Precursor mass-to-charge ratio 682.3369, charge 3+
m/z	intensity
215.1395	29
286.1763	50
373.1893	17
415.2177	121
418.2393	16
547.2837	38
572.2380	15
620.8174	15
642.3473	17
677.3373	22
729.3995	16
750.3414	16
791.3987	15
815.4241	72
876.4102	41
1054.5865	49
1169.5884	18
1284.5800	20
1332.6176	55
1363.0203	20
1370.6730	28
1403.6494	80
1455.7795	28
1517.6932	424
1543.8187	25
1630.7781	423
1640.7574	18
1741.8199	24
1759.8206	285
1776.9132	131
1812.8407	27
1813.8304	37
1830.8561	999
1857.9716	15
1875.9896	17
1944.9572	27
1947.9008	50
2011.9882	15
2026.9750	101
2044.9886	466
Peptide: TLAEINANRADAEEEAATR
Match confidence: confident
Chemical formula: C82H137N27O34 | Monoisotopic mass: 2043.9821 Da | Precursor error: +3.3 ppm | Share of listed intensity explained: 82% | Taxon: Homo sapiens | Residues the ladder does not order: T1-L2, N8-D11, A16-R19
Peak identities: 418.2393 (y4+), 547.2837 (y5+), 876.4102 (y8+), 1332.6176 (y12+), 1403.6494 (y13+), 1517.6932 (y14+), 1630.7781 (y15+), 1759.8206 (y16+), 1830.8561 (y17+), 215.1395 (b2+), 286.1763 (b3+), 415.2177 (b4+), 642.3473 (b6+), 1169.5884 (b11+), 620.8174 (b12++), 750.3414 (y14-H2O++), 1741.8199 (y16-H2O+), 1812.8407 (y17-H2O+), 1813.8304 (y17-NH3+), 2044.9886 (precursor+)

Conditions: The sample was prepared from Homo sapiens. The study asks how hypoxia promotes glycolysis beyond HIF-1-driven transcription of glycolytic enzymes. Rate-limiting glycolytic enzymes were immunoprecipitated from Caco-2 intestinal epithelial cells kept in normoxia or hypoxia (1% O2), and their interactomes were analysed by mass spectrometry. Recorded for this sample: strain: Caco-2; material: cells. Digestion of the proteins employed trypsin. Measured on Q Exactive. Fragment m/z values are singly charged equivalents where a charge could be assigned, and as recorded otherwise.